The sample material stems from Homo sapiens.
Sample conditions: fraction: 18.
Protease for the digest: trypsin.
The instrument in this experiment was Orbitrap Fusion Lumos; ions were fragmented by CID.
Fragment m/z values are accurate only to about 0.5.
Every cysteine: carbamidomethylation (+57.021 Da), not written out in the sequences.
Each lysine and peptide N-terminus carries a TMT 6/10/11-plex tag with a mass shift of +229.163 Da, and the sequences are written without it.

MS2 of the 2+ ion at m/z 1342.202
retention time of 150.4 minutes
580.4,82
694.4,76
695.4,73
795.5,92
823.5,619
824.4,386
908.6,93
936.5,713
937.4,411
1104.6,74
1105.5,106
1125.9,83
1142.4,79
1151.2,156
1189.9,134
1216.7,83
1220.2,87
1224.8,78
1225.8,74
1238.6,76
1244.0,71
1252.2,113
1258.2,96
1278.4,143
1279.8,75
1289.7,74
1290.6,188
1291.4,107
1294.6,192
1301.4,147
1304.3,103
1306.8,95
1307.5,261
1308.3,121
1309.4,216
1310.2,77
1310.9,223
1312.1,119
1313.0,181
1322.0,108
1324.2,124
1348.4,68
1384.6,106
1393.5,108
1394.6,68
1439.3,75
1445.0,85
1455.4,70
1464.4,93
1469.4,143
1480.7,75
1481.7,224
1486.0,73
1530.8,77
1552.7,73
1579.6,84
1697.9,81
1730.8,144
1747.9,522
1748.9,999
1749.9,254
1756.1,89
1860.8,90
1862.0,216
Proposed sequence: TSLYEIPAVSSSSFFEEFGK, probability 0.90
Molecular formula: C119[13C]8H189N23[15N]2O38; Calculated mass: 2682.3834 Da; Matched intensity: 39%; Cleavages seen: 8 of 19; Species: Homo sapiens; Measured neutral mass: 2682.389 Da; Order not shown by the fragments: T1-Y4, P7-A8, S12-E17, F18-K20
Annotated peaks: 580.4 = y3; 1306.8 = y9; 1393.5 = y10; 1480.7 = y11; 1579.6 = y12; 1747.9 = y14; 1860.8 = y15; 694.4 = b4; 823.5 = b5; 936.5 = b6; 1104.6 = b8; 1290.6 = b10; 1289.7 = y9-NH3; 1730.8 = y14-NH3; 795.5 = a5; 908.6 = a6; 824.4 = b5 iso1; 937.4 = b6 iso1; 1394.6 = y10 iso1